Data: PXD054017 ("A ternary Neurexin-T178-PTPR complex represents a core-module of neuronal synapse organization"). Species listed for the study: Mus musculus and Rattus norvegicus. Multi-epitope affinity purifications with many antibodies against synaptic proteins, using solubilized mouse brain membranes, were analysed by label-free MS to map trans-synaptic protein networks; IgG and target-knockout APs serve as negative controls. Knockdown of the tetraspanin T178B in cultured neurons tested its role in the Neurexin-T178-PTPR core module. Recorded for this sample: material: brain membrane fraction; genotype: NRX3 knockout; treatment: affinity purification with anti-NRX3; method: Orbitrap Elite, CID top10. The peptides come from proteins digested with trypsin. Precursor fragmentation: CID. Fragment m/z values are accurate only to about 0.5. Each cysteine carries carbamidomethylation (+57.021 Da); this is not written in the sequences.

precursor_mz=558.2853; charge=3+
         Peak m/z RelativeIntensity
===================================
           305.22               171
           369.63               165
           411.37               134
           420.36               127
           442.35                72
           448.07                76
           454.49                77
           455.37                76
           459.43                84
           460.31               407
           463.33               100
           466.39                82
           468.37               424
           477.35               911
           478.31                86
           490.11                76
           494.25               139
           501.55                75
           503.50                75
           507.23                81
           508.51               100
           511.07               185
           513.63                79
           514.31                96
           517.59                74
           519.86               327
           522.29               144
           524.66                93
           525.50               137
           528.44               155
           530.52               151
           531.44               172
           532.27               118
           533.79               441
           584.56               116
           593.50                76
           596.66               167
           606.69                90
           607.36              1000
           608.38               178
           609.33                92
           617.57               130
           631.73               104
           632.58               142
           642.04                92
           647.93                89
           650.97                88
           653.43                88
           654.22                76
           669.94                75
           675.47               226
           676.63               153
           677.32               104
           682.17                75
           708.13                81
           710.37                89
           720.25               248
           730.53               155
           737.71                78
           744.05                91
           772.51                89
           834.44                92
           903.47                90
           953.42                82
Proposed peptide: RLSHDETNIFSTPR
Assignment confidence: 99%
Formula: C71H113N23O24 | Error: +0.7 ppm | Intensity explained: 44% | Cleavages seen: 8 of 13 | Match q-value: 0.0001 | Protein match: Probable G-protein coupled receptor 162 (Gpr162, Q3UN16) | Organism: Mus musculus | Measured neutral mass: 1671.834 Da | Order taken from the database: R1-H4, T12-R14
Interpreted peaks: 305.22 is b5^2, 420.36 is b7^2, 442.35 is y4-H2O, 460.31 is y4, 468.37 is y8^2, 477.35 is b8^2, 494.25 is b4, 533.79 is b9^2, 607.36 is y5, 608.38 is y5 M+1, 650.97 is b11^2, 720.25 is y6 or b6-H2O, 834.44 is y7, 953.42 is b8